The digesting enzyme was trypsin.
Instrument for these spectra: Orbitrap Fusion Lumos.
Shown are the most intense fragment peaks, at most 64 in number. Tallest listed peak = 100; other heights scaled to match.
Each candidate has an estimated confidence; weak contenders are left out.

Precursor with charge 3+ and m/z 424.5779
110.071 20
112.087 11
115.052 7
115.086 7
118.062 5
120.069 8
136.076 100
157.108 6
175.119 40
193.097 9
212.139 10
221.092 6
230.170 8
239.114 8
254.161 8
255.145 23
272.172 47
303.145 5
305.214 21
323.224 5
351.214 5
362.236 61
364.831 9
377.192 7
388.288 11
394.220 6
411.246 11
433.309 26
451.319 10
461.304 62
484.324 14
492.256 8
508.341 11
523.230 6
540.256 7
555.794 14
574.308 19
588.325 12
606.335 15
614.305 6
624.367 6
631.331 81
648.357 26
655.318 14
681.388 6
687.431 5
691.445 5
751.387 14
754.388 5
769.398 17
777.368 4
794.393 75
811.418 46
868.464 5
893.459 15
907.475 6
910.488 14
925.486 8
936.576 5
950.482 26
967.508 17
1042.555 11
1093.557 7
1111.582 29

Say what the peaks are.
* 112.09 = immonium R-NH3
* 136.08 = immonium Y
* 157.11 = y1-H2O
* 175.12 = y1
* 193.10 = int YG-CO
* 221.09 = int YG
* 254.16 = y2-H2O
* 255.15 = y2-NH3
* 272.17 = y2
* 305.21 = intact tag
* 362.24 = b1
* 377.19 = int GYR
* 411.25 = y3-NH3
* 433.31 = a2
* 461.30 = b2
* 540.26 = int YGYR
* 574.31 = y4-NH3
* 624.37 = b3
* 631.33 = y5-NH3
* 648.36 = y5
* 681.39 = b4
* 794.39 = y6-NH3
* 811.42 = y6
* 893.46 = y7-NH3
* 910.49 = y7

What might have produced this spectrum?
(+304.21)-GVYGYRPR
Confidence: 0.99

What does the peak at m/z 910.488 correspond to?
That peak, m/z 910.488, is y7: the last 7 residues (VYGYRPR), charge 1+.

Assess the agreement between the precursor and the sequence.
The theoretical value, m/z 424.5775, yields a relative error of +0.9 ppm.